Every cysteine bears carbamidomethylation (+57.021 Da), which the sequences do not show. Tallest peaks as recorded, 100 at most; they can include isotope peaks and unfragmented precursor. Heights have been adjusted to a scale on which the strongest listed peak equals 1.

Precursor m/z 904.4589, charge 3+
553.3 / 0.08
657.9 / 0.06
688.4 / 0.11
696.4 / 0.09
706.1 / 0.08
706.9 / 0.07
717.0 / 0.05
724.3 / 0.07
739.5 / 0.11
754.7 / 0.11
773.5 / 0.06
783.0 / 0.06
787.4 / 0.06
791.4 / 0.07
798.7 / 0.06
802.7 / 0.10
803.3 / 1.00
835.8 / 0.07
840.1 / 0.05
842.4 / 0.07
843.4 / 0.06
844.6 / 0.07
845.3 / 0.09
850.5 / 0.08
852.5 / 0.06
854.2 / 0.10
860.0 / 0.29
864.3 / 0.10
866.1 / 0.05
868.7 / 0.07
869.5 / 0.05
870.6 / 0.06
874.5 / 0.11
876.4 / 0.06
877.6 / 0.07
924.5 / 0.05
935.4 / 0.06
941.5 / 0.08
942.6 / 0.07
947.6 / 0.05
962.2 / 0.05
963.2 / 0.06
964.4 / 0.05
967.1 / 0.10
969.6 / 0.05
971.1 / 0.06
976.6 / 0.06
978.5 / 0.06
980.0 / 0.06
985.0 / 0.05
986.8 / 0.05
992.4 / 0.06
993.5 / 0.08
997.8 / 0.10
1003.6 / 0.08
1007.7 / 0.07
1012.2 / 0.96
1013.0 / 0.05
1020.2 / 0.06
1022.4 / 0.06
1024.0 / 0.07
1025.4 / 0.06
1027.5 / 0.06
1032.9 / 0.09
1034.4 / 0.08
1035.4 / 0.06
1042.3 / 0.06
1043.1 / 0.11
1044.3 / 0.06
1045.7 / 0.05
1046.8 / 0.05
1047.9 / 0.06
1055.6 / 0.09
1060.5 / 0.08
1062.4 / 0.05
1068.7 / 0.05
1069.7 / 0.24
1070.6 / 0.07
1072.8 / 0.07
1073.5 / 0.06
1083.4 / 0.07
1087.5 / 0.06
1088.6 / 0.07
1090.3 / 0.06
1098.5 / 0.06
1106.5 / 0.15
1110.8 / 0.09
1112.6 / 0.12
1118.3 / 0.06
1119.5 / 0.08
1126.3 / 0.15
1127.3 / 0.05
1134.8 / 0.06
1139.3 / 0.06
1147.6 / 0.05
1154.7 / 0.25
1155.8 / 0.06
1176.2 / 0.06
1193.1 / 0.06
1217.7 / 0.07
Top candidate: DSSALQDLYIPPPPAEPYIPRDEK
ID confidence: 90%
Chemical formula: C123H187N29O40 | Intensity explained: 20% | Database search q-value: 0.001 | Neutral mass: 2710.355 Da | Stretches of unproven order: D1-Q6, D7-Y9, A15-K24
Assigned peaks: 754.7 y13^2, 803.3 y14^2, 860.0 y15^2, 993.5 b9, 1055.6 y18^2, 1106.5 b10, 1110.8 y19-H2O^2, 1217.7 y10

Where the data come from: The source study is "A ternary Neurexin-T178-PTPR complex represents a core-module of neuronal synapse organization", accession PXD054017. The study's record names Mus musculus and Rattus norvegicus. Experimental condition: material: brain membrane fraction; genotype: NRX3 knockout; treatment: affinity purification with anti-NRX3; method: Orbitrap Elite, CID top10. The protein sample was treated with trypsin for digestion. MS/MS fragmentation: CID. Fragment masses are of low resolution, good to about 0.5 m/z.